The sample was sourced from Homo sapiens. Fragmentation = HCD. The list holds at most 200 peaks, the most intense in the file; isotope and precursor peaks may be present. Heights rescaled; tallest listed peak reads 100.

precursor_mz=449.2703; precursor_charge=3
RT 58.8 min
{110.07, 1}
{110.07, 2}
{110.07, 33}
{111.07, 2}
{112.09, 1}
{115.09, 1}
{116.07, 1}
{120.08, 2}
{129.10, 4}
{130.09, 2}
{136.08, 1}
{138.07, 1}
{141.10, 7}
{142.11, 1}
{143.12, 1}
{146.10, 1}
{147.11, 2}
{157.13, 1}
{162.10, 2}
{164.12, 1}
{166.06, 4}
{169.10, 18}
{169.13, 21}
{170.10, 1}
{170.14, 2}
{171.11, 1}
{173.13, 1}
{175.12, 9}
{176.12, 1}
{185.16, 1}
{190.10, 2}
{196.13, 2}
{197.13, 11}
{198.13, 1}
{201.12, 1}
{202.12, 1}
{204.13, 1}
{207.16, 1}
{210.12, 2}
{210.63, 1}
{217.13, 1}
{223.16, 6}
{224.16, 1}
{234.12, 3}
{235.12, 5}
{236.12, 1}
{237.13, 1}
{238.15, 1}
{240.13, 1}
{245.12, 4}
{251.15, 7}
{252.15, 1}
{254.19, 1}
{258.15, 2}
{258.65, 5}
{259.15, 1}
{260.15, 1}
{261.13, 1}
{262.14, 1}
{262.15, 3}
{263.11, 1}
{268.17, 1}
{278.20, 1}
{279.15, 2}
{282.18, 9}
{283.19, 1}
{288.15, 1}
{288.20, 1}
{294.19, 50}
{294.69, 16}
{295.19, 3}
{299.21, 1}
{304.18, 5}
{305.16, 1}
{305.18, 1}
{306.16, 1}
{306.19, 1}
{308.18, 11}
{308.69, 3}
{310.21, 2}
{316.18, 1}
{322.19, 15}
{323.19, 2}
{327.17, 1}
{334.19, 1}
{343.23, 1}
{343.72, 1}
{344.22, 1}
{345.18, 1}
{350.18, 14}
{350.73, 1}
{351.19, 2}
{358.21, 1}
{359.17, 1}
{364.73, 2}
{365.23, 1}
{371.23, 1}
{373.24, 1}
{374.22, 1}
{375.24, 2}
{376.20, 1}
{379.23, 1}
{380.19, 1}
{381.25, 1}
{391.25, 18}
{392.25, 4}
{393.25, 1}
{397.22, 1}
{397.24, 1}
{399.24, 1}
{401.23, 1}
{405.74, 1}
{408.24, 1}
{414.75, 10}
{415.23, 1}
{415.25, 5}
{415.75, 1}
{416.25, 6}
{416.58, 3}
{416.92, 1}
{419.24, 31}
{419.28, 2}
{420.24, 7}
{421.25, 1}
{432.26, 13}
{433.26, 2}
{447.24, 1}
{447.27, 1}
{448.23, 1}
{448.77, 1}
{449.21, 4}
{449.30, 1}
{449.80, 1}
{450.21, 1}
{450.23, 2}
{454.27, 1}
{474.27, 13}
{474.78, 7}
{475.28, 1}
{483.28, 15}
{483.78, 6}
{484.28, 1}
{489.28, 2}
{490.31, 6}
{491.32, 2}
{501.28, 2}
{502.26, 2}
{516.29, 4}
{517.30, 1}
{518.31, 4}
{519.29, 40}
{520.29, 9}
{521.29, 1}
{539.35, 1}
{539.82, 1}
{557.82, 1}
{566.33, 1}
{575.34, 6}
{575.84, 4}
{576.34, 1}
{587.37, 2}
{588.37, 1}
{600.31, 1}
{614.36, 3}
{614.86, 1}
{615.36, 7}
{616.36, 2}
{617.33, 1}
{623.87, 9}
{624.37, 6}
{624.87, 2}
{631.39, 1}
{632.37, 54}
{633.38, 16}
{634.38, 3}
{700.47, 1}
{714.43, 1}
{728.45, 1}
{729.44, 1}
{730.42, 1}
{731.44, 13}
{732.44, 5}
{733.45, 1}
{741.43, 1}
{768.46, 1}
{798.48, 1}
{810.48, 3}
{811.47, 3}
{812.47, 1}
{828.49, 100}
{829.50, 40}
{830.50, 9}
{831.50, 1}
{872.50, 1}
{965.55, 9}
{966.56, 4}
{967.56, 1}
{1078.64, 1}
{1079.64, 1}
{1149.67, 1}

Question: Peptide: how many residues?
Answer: Number of residues: 13.

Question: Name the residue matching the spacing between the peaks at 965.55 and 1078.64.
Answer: Between the peaks lies a gap of 113.09, matching leucine or isoleucine (L/I), for which the residue mass is 113.08.

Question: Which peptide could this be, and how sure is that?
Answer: VPAIHPVLSGLSR, probability 99%

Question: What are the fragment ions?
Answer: y1 = 175.12 | y2 = 262.15 | y3 = 375.24 | y4 = 432.26 | y5 = 519.29 | y5^2 = 260.15 | y6 = 632.37 | y7 = 731.44 | y8 = 828.49 | y8^2 = 414.75 | y9 = 965.55 | y9^2 = 483.28 | y10 = 1078.64 | y10^2 = 539.82 | y11 = 1149.67 | y11^2 = 575.34 | y12^2 = 623.87 | y12^3 = 416.25 | b2 = 197.13 | b3 = 268.17 | b4 = 381.25 | b5 = 518.31 | b6 = 615.36 | b6^2 = 308.18 | b7 = 714.43 | y2-NH3 = 245.12 | y3-NH3 = 358.21 | y4-NH3 = 415.23 | y5-H2O = 501.28 | y5-NH3 = 502.26 | y6-H2O = 614.36 | y8-H2O = 810.48 | y8-NH3 = 811.47 | y8-H2O^2 = 405.74 | y9-H2O^2 = 474.27 | y11-H2O^2 = 566.33 | a2 = 169.13 | a5 = 490.31 | a6 = 587.37 | int. PA-CO = 141.10 | int. GL-CO = 143.12 | int. PA = 169.10 | int. GL = 171.11 | int. LS-CO = 173.13 | int. LS = 201.12 | int. IH-CO = 223.16 | int. HP = 235.12 | int. LSG-H2O = 240.13 | int. IH = 251.15 | int. LSG = 258.15 | int. PAI = 282.18 | int. PVL = 310.21 | int. AIH = 322.19 | int. HPV = 334.19 | int. SGLS = 345.18 | int. LSGL = 371.23 | int. PVLS = 397.24 | int. PAIH = 419.24 | int. IHPV = 447.27 | int. PVLSG = 454.27 | int. PAIHP = 516.29 | H immonium = 110.07 | R-NH3 immonium = 112.09 | H immonium+i = 111.07 | int. PA-CO+i = 142.11 | int. PA+i = 170.10 | a2+i = 170.14 | y1+i = 176.12 | b2+i = 198.13 | int. IH-CO+i = 224.16 | int. HP+i = 236.12 | int. IH+i = 252.15 | int. PAI+i = 283.19 | b6^2+i = 308.69 | int. AIH+i = 323.19 | y8^2+i = 415.25 | y8^2+2i = 415.75 | y12^3+i = 416.58 | y12^3+2i = 416.92 | int. PAIH+i = 420.24 | int. PAIH+2i = 421.25 | y4+i = 433.26 | y9-H2O^2+i = 474.78 | y9-H2O^2+2i = 475.28 | y9^2+i = 483.78 | y9^2+2i = 484.28 | a5+i = 491.32 | int. PAIHP+i = 517.30 | y5+i = 520.29 | y5+2i = 521.29 | y11^2+i = 575.84 | y11^2+2i = 576.34 | a6+i = 588.37 | b6+i = 616.36 | y12^2+i = 624.37 | y12^2+2i = 624.87 | y6+i = 633.38 | y6+2i = 634.38 | y7+i = 732.44 | y7+2i = 733.45 | y8-NH3+i = 812.47 | y8+i = 829.50 | y8+2i = 830.50 | y8+3i = 831.50 | y9+i = 966.56 | y9+2i = 967.56 | y10+i = 1079.64